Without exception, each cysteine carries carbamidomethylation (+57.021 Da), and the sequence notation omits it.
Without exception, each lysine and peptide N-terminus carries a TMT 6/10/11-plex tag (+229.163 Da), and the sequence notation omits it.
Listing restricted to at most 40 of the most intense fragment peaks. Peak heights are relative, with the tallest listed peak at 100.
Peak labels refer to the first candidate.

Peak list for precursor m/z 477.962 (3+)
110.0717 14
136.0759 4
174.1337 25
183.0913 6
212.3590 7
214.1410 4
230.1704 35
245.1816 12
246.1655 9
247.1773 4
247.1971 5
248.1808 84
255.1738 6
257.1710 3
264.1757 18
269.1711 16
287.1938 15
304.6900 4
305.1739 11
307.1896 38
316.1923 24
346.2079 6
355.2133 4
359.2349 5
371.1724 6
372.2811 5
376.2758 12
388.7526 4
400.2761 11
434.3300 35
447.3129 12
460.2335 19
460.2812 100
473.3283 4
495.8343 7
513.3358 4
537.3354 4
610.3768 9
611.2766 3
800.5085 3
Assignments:
- 376.2758: y1 +K
- 447.3129: y2 +A
- 610.3768: y3 +Y
- 287.1938: b1 +G
- 400.2761: b2 +I
- 537.3354: b3 +H
- 269.1711: b3^2
- 304.6900: b4^2 +A
- 355.2133: b5^2 +T
- 346.2079: b5-18^2
- 372.2811: a2
- 110.0717: immonium H
- 136.0759: immonium Y
- 230.1704: cleaved tag
Sequence: GIHATIYAK
Match probability: 0.99
PTMs: only the fixed ones | Molecular formula: C61[13C]8H112N14[15N]2O16 | Share of listed intensity explained: 25% | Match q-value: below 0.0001 | Order not shown by the fragments: none

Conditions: organism=Synechococcus elongatus PCC 7942 = FACHB-805. Sample conditions: strain: PCC 7942; method: TMT labelling, nanoLC-MS/MS Q Exactive HF-X, HCD DDA; mixed conditions: uninduced, 2 h induced, 4 h induced degron system (3 replicates each). The protease here was trypsin.